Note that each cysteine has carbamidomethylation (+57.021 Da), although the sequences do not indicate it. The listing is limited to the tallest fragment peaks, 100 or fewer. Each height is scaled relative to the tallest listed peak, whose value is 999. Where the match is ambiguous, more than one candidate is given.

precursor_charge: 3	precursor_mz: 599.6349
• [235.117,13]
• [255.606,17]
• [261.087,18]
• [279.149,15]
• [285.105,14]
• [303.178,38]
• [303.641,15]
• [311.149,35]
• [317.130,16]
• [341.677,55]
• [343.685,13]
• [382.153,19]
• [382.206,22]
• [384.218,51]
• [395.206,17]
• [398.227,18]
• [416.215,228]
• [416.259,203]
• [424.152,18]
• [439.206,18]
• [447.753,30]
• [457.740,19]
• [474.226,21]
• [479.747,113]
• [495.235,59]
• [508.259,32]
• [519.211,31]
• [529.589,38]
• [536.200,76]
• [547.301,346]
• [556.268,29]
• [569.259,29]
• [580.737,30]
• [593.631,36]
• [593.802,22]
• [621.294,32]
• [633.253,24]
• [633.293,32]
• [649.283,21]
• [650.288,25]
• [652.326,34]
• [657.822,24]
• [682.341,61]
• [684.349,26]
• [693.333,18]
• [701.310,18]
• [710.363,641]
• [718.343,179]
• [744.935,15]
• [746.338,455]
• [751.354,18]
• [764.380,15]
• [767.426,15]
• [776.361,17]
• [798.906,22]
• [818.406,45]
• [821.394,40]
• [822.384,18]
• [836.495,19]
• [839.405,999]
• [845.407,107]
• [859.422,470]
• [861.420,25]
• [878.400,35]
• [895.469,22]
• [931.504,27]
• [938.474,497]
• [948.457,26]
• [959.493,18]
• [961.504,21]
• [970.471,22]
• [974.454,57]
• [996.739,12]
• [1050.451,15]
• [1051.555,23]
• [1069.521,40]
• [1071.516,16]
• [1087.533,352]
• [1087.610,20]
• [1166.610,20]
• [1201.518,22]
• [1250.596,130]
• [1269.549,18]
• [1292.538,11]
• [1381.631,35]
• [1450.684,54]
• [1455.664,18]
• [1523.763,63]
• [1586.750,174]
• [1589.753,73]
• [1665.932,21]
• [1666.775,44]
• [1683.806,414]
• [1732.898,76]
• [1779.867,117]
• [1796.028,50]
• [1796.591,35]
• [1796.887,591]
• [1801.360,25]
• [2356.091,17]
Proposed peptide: LPHM(+15.99)HNIVEYMLQR (99%)
Modified residues: oxidation on M4 | Chemical formula: C79H125N23O21S2 | Monoisotopic mass: 1795.8862 Da | Share of listed intensity explained: 74% | Backbone bonds with an ion: 10 of 13 | Taxon: Mus musculus | Precursor neutral mass: 1795.883 Da
Labelled peaks: 235.117 [internal PH] | 303.178 [y2] | 382.153 [internal PHM(+15.99)] | 416.259 [y3] | 424.152 [internal EYM] | 479.747 [b8^2+] | 495.235 [b4] | 519.211 [internal PHM(+15.99)H] | 529.589 [y12^3+] | 536.200 [internal HM(+15.99)HN] | 547.301 [y4] | 593.631 [p-H2O^3+] | 633.253 [internal PHM(+15.99)HN] | 682.341 [b6-CH4SO] | 693.333 [y5-NH3] | 710.363 [y5] | 718.343 [a6] | 746.338 [b6] | 821.394 [y6-H2O] | 822.384 [y6-NH3] | 839.405 [y6] | 859.422 [b7] | 938.474 [y7] | 1051.555 [y8] | 1069.521 [b9-H2O] | 1087.533 [b9] | 1250.596 [b10] | 1381.631 [b11] | 1586.750 [y12] | 1666.775 [y13-NH3] | 1683.806 [y13] | 1796.887 [p]

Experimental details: The origin of the sample is Mus musculus. Experimental condition: treatment: proximity-dependent biotinylation of Lima1 interactors; extract: anti-biotin antibody enrichment of biotinylated peptides. The peptides come from proteins digested with trypsin. Instrument for these spectra: timsTOF Pro. Note that fragments of known charge are reported as if singly charged.